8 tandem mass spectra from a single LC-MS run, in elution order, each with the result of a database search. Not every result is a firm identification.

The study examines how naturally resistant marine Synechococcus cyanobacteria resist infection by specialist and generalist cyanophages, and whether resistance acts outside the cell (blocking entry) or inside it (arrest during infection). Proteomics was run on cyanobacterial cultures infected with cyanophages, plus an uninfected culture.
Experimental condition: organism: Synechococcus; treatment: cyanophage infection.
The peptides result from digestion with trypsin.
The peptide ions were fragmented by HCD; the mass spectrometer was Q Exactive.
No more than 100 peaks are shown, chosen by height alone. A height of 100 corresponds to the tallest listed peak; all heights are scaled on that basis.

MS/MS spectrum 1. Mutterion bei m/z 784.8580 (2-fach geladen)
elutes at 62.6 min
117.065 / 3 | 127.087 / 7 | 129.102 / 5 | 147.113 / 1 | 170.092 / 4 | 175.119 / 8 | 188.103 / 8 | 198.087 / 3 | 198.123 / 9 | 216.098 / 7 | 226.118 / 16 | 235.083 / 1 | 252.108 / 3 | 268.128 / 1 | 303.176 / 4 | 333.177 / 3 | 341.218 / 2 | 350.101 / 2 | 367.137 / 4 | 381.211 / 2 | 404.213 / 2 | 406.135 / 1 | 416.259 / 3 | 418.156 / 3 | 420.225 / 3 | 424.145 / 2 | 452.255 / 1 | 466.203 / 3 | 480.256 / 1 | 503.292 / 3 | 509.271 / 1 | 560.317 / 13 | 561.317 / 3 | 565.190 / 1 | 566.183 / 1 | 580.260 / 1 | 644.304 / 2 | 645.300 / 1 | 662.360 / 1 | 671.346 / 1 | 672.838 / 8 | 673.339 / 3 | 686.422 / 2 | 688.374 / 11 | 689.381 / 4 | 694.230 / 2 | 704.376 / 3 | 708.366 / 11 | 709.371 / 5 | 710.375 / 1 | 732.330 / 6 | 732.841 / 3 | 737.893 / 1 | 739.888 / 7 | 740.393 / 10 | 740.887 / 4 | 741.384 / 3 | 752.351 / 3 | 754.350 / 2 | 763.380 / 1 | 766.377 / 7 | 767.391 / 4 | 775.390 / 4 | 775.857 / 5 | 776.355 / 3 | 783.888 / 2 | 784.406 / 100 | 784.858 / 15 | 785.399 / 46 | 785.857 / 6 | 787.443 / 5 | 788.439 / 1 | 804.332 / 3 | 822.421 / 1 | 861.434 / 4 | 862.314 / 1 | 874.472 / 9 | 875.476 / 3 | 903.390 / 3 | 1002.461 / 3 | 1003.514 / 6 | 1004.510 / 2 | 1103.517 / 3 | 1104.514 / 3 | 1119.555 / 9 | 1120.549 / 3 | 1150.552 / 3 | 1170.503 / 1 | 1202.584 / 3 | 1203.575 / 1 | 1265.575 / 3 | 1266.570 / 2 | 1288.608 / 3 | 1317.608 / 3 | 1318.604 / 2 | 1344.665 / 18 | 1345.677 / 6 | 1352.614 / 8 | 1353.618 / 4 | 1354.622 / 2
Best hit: [+57.0215]-GHDVTVVC[+57.0215]PDQER, 25%; else GH[+57.0215]DVTVVC[+57.0215]PDQER, 10%
The peaks do not settle the modification site.
Observed mass: 1567.701 Da
Fragment ions (top candidate): 784.86 [p++]; 175.12 [y_1]; 775.86 [p-H2O++]; 367.14 [b_3]; 1265.58 [b_11]; 1103.52 [y_9]; 1317.61 [y_11]; 804.33 [y_6]; 1202.58 [y_10]; 252.11 [b_2]; 776.36 [p-H2O++ isotope]; 1002.46 [y_8]; 903.39 [y_7]; 466.20 [b_4]; 1104.51 [y_9 isotope]; 1318.60 [y_11 isotope]; 644.30 [y_5]; 1266.57 [b_11 isotope]

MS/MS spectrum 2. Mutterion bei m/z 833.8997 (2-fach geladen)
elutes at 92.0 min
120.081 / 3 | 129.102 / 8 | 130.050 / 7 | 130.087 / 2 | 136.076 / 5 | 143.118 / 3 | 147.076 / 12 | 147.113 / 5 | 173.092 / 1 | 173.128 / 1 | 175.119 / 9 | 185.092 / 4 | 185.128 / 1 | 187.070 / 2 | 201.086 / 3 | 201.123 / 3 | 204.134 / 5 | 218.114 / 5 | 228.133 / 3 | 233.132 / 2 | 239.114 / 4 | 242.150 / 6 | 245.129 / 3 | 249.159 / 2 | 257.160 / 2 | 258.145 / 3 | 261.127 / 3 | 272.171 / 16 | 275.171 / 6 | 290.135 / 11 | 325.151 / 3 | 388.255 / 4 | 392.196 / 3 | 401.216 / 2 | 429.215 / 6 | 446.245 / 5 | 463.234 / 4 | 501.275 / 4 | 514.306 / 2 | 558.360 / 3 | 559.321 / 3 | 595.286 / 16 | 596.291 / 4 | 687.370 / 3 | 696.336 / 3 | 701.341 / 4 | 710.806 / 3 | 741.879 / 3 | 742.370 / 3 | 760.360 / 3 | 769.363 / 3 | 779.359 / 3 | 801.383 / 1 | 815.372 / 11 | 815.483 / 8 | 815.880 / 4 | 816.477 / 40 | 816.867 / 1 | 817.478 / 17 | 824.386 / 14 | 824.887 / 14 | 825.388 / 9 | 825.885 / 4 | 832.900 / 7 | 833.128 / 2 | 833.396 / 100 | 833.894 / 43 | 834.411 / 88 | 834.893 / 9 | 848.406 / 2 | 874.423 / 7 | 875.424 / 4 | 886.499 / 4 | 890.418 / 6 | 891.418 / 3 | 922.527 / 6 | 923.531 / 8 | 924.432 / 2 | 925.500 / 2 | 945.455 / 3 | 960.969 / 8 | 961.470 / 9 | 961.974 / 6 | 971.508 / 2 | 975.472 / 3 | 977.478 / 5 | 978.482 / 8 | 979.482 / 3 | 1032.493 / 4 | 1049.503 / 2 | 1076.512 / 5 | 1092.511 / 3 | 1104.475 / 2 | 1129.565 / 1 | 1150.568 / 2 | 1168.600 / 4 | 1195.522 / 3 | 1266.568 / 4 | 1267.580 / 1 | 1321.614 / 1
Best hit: VSLTAM[+31.9898]SGQANEGELK, 40%
Observed mass: 1665.785 Da
Fragment ions: 833.89 [p++]; 129.10 [y_1-H2O]; 147.11 [y_1]; 1032.49 [y_10]; 1266.57 [y_12]; 779.36 [b_8]; 742.37 [y_7-H2O]; 945.46 [y_9]; 1195.52 [y_11]; 130.09 [y_1-NH3]; 1267.58 [y_12 isotope]

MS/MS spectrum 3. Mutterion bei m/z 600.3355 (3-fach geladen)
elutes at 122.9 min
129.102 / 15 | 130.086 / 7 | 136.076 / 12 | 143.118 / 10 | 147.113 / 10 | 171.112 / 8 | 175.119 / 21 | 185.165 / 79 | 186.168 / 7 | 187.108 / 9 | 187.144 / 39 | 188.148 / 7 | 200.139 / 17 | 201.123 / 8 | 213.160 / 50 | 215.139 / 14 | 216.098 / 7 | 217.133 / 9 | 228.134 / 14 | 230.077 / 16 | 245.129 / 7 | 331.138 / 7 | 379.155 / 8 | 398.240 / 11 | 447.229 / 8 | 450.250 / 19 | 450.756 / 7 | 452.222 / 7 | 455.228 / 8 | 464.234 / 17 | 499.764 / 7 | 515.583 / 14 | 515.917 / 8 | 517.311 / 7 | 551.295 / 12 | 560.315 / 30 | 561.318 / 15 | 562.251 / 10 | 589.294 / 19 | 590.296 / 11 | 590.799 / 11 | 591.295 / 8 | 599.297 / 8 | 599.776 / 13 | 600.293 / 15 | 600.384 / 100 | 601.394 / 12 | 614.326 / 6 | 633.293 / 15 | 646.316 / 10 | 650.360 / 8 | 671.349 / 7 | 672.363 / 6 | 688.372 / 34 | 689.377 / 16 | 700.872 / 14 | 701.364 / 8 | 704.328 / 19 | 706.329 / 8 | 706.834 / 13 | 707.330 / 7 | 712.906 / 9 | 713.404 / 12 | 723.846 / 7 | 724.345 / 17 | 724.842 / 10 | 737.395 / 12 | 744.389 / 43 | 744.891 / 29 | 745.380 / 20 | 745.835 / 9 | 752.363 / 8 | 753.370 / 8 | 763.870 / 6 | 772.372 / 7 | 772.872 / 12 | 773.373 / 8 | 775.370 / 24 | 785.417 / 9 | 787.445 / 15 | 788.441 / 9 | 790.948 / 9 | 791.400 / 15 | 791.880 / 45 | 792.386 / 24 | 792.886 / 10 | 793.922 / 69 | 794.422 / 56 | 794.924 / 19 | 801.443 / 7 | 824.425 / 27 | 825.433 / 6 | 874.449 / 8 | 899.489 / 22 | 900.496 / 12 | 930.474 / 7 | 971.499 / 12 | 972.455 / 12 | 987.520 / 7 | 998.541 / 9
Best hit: VIVSGIDK[+57.0215]ELVGNEAAK, 30%; else VIVSGIDKE[+57.0215]LVGNEAAK, 20%; else VIVSGID[+57.0215]KELVGNEAAK, 10%; else VIVSGIDKELVGNE[+57.0215]AAK, 5%
The peaks do not settle the modification site.
Observed mass: 1797.985 Da
Fragment ions (top candidate): 185.17 [a_2]; 793.92 [y_15++]; 794.42 [y_15++ isotope]; 213.16 [b_2]; 744.39 [y_14++]; 744.89 [y_14++ isotope]; 589.29 [y_6]; 794.92 [y_15++ 2nd isotope]; 200.14 [y_2-H2O]; 129.10 [y_1-H2O]; 700.87 [y_13++]; 590.30 [y_6 isotope]; 147.11 [y_1]; 998.54 [b_9]; 591.30 [y_6 2nd isotope]; 201.12 [y_2-NH3]; 186.17 [a_2 isotope]; 130.09 [y_1-NH3]; 801.44 [y_8]; 672.36 [y_12++]

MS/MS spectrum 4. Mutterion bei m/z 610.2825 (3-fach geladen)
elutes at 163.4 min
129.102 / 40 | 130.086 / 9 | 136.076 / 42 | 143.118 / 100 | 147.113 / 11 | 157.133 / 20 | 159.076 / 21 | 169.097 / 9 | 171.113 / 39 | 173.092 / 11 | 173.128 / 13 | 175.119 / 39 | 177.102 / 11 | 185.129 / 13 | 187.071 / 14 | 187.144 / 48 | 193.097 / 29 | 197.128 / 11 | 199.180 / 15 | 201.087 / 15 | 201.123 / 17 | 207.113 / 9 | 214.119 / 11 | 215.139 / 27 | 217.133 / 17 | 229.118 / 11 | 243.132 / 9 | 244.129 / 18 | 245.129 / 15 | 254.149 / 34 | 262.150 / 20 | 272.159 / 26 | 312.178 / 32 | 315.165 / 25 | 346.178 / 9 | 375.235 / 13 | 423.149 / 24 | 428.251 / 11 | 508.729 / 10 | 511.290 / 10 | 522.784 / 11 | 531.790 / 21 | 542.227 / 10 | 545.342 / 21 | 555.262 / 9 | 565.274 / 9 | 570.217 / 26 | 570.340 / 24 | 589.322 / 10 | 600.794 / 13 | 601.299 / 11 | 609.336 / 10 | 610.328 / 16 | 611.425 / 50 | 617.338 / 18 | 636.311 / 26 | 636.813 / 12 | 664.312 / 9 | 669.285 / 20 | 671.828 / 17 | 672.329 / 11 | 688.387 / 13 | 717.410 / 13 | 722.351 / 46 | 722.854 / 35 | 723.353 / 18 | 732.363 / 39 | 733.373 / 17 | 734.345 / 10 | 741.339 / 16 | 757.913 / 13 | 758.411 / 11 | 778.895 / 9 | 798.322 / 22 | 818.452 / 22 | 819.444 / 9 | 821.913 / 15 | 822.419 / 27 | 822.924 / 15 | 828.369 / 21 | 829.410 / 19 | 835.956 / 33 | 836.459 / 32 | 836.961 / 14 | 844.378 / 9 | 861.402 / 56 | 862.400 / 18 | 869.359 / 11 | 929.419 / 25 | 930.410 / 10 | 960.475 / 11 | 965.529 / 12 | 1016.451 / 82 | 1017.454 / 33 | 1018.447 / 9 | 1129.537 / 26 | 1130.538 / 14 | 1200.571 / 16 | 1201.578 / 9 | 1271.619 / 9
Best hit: [+57.0215]-YSDFVEAVEDNQISR, 60%; else YSD[+57.0215]FVEAVEDNQISR, 5%
The peaks do not settle the modification site.
Observed mass: 1827.826 Da
Fragment ions (top candidate): 861.40 [y_7]; 136.08 [immonium Y]; 175.12 [y_1]; 732.36 [y_6]; 193.10 [a_1]; 570.22 [b_4]; 423.15 [b_3]; 798.32 [b_6]; 669.29 [b_5]; 262.15 [y_2]; 862.40 [y_7 isotope]; 617.34 [y_5]; 733.37 [y_6 isotope]; 375.24 [y_3]; 869.36 [b_7]; 960.48 [y_8]; 542.23 [a_4]; 844.38 [y_7-NH3]

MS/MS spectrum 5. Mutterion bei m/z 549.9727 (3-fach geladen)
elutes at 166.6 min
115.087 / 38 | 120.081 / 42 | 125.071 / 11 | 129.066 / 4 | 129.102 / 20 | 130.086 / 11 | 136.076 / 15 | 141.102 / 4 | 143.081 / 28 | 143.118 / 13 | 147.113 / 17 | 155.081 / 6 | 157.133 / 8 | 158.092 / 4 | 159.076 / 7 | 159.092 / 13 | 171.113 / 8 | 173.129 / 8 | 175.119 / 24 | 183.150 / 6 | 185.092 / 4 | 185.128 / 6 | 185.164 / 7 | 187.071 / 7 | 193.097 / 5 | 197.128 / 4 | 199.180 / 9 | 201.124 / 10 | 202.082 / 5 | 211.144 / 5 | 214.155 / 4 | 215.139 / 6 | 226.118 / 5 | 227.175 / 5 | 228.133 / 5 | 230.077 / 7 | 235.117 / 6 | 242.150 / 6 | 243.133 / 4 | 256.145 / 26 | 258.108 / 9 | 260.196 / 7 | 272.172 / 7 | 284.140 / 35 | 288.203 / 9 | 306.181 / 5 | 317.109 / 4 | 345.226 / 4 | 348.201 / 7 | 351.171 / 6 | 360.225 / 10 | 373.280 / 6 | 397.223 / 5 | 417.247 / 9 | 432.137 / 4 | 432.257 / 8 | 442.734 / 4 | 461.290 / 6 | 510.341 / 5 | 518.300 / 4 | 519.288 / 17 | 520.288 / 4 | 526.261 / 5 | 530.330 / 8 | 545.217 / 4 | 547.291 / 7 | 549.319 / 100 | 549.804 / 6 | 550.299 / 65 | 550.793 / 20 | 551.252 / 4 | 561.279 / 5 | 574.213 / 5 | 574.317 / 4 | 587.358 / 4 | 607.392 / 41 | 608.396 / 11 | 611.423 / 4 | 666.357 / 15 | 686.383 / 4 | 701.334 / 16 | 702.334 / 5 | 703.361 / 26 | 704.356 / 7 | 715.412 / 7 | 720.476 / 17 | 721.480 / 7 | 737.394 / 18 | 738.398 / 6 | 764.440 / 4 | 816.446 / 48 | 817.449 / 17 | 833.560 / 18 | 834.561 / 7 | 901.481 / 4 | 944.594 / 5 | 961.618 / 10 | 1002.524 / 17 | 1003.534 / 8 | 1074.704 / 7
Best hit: AADSNN[+0.9840]LQILPHILK, 55%; else AADSN[+0.9840]NLQILPHILK, 40%
The peaks do not settle the modification site.
Observed mass: 1646.896 Da
Fragment ions (top candidate): 607.39 [y_5]; 115.09 [a_2]; 143.08 [b_2]; 129.10 [y_1-H2O]; 833.56 [y_7]; 147.11 [y_1]; 720.48 [y_6]; 608.40 [y_5 isotope]; 130.09 [y_1-NH3]; 125.07 [b_2-H2O]; 961.62 [y_8]; 258.11 [b_3]; 348.20 [int(LPH)]; 260.20 [y_2]; 834.56 [y_7 isotope]; 1074.70 [y_9]; 721.48 [y_6 isotope]; 373.28 [y_3]; 461.29 [int(ILPH)]; 944.59 [y_8-NH3]; 510.34 [y_4]; 574.21 [b_6]; 317.11 [int(DSN)]; 432.14 [int(DSNN[+0.9840])]

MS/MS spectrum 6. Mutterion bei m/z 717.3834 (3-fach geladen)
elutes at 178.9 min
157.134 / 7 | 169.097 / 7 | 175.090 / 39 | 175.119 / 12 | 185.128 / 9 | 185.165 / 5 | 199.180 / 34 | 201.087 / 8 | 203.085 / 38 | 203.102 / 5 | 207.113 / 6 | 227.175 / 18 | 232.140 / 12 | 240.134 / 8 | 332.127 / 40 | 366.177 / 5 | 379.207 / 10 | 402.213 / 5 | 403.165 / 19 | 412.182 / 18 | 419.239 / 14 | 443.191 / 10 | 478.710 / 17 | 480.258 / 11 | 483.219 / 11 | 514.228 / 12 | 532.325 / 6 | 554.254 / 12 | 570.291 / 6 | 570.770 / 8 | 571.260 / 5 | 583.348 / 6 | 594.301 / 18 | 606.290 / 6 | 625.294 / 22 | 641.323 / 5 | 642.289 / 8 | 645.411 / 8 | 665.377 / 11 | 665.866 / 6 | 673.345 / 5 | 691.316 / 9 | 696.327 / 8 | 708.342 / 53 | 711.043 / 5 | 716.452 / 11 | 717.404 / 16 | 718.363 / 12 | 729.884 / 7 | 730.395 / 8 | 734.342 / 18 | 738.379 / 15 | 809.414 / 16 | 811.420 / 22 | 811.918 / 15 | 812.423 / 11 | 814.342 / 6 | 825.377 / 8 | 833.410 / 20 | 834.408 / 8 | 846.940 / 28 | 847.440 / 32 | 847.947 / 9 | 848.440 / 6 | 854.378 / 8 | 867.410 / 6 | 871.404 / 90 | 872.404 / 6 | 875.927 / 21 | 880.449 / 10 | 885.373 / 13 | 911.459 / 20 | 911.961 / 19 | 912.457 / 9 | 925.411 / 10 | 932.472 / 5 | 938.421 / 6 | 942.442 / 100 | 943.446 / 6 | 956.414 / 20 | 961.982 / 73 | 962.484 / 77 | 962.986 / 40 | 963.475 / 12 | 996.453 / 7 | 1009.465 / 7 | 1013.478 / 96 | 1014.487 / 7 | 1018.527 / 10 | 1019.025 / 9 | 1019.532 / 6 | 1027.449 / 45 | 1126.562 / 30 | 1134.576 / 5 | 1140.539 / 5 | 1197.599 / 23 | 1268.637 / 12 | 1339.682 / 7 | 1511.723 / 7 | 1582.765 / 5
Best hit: LLTEAYENRDEVALIPFR picked at isotope +1, 99%
Explained intensity: 34%
Bond coverage: 11 of 17
Observed mass: 2149.128 Da (M+1 peak)
Fragment ions: 962.48 [y_16++ isotope]; 961.98 [y_16++]; 708.34 [b_12-H2O++]; 962.99 [y_16++ 2nd isotope]; 199.18 [a_2]; 847.44 [y_14++ isotope]; 846.94 [y_14++]; 811.42 [y_13++]; 911.46 [y_15++]; 911.96 [y_15++ isotope]; 227.18 [b_2]; 809.41 [b_14++]; 811.92 [y_13++ isotope]; 419.24 [y_3]; 175.12 [y_1]; 665.38 [y_11++]; 812.42 [y_13++ 2nd isotope]; 1018.53 [y_17++]; 912.46 [y_15++ 2nd isotope]; 847.95 [y_14++ 2nd isotope]; 1019.03 [y_17++ isotope]; 645.41 [y_5]; 729.88 [y_12++]; 532.33 [y_4]; 1019.53 [y_17++ 2nd isotope]; 711.04 [p-H2O+++]; 402.21 [y_3-NH3]

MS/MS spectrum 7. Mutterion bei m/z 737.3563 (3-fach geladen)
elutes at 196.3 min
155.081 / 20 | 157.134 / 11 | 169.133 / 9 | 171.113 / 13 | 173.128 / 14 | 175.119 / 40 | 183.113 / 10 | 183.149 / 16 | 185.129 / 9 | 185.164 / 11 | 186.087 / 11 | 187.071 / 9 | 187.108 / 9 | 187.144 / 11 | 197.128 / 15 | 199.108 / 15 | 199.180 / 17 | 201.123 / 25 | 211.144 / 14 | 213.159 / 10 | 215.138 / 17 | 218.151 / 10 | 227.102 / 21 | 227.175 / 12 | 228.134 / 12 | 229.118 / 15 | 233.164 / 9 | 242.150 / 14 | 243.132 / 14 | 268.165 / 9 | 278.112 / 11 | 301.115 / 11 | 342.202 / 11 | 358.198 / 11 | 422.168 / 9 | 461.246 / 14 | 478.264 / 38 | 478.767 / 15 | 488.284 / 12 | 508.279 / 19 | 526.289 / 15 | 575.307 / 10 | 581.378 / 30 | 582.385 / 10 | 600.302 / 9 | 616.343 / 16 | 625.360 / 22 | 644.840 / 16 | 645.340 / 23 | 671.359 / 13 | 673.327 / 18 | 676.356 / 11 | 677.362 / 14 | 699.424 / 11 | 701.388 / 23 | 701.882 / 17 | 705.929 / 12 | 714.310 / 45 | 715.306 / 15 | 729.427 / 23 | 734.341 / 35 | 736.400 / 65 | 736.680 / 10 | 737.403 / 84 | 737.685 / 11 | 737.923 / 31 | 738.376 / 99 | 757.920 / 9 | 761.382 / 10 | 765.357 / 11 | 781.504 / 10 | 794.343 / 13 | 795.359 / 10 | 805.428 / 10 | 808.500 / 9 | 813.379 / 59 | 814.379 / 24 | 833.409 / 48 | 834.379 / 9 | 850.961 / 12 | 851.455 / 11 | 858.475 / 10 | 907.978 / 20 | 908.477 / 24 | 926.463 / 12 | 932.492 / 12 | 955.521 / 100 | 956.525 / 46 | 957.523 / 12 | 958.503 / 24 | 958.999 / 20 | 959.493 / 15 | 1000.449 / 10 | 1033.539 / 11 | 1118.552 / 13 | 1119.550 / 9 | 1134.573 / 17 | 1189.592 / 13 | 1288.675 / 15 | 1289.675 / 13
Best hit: SGYNPGAFINAM[+31.9898]PELQEALR, 90%
Precursor mass error: -0.1 ppm
Explained intensity: 19%
Bond coverage: 10 of 19
Observed mass: 2209.047 Da
Fragment ions: 955.52 [y_8]; 956.53 [y_8 isotope]; 175.12 [y_1]; 478.26 [y_8++]; 729.43 [y_6]; 616.34 [y_5]; 478.77 [y_8++ isotope]; 1189.59 [y_10]; 1118.55 [y_9]; 794.34 [b_8]; 957.52 [y_8 2nd isotope]; 488.28 [y_4]; 858.48 [y_7]; 422.17 [b_4]; 1119.55 [y_9 isotope]

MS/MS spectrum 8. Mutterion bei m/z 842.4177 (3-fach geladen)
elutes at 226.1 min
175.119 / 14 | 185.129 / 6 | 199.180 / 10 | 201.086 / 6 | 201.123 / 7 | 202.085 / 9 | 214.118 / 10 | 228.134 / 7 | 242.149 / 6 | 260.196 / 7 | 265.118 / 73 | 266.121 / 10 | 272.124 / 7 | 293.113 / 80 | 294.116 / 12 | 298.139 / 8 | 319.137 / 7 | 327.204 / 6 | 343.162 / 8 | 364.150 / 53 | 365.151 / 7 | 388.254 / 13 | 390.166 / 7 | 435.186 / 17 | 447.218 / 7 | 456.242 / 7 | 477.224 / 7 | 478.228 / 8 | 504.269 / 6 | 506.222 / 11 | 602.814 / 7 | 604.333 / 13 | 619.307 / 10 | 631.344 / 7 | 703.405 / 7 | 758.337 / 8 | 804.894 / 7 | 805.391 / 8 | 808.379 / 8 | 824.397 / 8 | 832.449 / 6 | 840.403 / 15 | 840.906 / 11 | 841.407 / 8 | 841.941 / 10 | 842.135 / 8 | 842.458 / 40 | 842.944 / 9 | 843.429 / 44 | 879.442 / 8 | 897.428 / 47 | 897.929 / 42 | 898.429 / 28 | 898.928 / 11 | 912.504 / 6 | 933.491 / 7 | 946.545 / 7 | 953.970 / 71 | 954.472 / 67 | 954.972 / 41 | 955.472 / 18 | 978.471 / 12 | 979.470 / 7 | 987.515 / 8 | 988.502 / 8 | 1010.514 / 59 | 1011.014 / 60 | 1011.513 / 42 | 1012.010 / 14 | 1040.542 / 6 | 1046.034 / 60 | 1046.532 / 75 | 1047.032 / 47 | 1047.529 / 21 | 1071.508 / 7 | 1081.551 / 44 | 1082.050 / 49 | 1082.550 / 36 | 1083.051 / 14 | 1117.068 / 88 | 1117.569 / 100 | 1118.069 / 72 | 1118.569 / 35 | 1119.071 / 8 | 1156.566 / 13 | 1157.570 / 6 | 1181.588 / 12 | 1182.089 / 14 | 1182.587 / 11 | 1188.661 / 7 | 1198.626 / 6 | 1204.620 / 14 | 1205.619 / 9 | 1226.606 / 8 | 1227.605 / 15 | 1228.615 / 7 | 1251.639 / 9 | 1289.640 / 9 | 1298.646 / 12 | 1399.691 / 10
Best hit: YEAAALLNAC[+57.0215]LDRITAM[+57.0215]TDEVK, 25%; else YEAAALLNAC[+57.0215]LDRITAMTDE[+57.0215]VK, 5%
The peaks do not settle the modification site.
Observed mass: 2524.231 Da
Fragment ions (top candidate): 1117.57 [y_20++ isotope]; 1117.07 [y_20++]; 293.11 [b_2]; 1046.53 [y_18++ isotope]; 265.12 [a_2]; 1118.07 [y_20++ 2nd isotope]; 953.97 [y_16++]; 954.47 [y_16++ isotope]; 1011.01 [y_17++ isotope]; 1046.03 [y_18++]; 1010.51 [y_17++]; 364.15 [b_3]; 1082.05 [y_19++ isotope]; 897.43 [y_15++]; 1047.03 [y_18++ 2nd isotope]; 1081.55 [y_19++]; 897.93 [y_15++ isotope]; 1011.51 [y_17++ 2nd isotope]; 954.97 [y_16++ 2nd isotope]; 1082.55 [y_19++ 2nd isotope]; 1118.57 [y_20++ 3rd isotope]; 898.43 [y_15++ 2nd isotope]; 1047.53 [y_18++ 3rd isotope]; 955.47 [y_16++ 3rd isotope]; 435.19 [b_4]; 840.40 [y_14++]; 1012.01 [y_17++ 3rd isotope]; 1182.09 [y_21++ isotope]; 1083.05 [y_19++ 3rd isotope]; 294.12 [b_2 isotope]; 1181.59 [y_21++]; 1182.59 [y_21++ 2nd isotope]; 840.91 [y_14++ isotope]; 506.22 [b_5]; 898.93 [y_15++ 3rd isotope]; 214.12 [int(AAA)]; 266.12 [a_2 isotope]; 619.31 [b_6]; 478.23 [a_5]; 343.16 [int(EAAA)]; 841.41 [y_14++ 2nd isotope]; 805.39 [y_13++ isotope]; 365.15 [b_3 isotope]; 804.89 [y_13++]; 228.13 [int(LN)]; 272.12 [int(EAA)]; 327.20 [int(AAAL)]; 185.13 [int(AL)]; 201.09 [int(EA)]